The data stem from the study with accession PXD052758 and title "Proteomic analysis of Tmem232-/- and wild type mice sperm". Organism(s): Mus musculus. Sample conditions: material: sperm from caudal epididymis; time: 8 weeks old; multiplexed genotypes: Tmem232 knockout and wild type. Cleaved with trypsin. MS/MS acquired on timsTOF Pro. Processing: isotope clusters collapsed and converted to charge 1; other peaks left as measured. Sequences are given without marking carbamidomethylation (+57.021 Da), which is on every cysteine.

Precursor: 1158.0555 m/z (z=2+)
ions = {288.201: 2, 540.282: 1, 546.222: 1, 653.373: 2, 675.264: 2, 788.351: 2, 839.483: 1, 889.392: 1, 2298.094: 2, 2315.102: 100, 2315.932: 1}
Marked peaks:
mz,ion
288.201,y2
540.282,y4
546.222,b5
653.373,y5
675.264,b6
788.351,b7
839.483,y7
889.392,b8
2315.102,precursor
Sequence: VEDMAELTCLNEASVLHN[+0.9840]LR
Confidence: 90%
Runners-up: n/a
Bonds covered: 8 of 19
Protein: Myosin-11 (Myh11, O08638)
Position in protein: 87-106
Residues the ladder does not order: V1-A5, C9-A13, S14-V15, H17-N18, L19-R20